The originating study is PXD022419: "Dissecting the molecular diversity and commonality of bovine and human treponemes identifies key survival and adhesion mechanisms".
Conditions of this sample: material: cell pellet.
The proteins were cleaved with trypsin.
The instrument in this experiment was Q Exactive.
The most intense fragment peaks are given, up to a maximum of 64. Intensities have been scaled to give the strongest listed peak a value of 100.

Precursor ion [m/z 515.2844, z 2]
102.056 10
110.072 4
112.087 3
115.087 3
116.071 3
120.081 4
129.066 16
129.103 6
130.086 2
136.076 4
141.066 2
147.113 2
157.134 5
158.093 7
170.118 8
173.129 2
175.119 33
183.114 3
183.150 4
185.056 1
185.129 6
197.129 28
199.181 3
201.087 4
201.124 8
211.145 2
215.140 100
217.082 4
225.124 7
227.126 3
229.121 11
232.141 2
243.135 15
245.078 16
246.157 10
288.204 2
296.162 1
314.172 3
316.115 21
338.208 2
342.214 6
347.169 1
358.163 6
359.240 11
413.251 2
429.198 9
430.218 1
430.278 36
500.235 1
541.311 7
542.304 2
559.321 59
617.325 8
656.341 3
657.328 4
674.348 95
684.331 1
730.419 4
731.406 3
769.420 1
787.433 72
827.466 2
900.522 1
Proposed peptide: EIIDEALAR - firm
Modified residues: none | Chemical formula: C44H76N12O16 | Mass error: +3.9 ppm | Bonds covered: 8 of 8 | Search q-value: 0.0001 | Protein: D-isomer specific 2-hydroxyacid dehydrogenase NAD-binding domain-containing protein (HMPREF9195_01354, A0AA87NUD9) | Position in protein: 303-311 | Observed mass: 1028.554 Da | Order not shown by the fragments: none
Fragment ions: 175.12 -> y1, 246.16 -> y2, 359.24 -> y3, 430.28 -> y4, 559.32 -> y5, 674.35 -> y6, 787.43 -> y7, 900.52 -> y8, 243.14 -> b2, 158.09 -> y1-NH3, 342.21 -> y3-NH3, 413.25 -> y4-NH3, 541.31 -> y5-H2O, 656.34 -> y6-H2O, 657.33 -> y6-NH3, 769.42 -> y7-H2O, 225.12 -> b2-H2O, 338.21 -> b3-H2O, 102.06 -> a1, 215.14 -> a2, 157.13 -> int AL-CO, 185.13 -> int AL, 201.09 -> int EA, 201.12 -> int ID-CO, 217.08 -> int DE-CO, 229.12 -> int ID, 245.08 -> int DE, 296.16 -> int EAL-H2O, 314.17 -> int EAL, 316.12 -> int DEA, 358.16 -> int IDE, 429.20 -> int IDEA, 112.09 -> R-NH3 immonium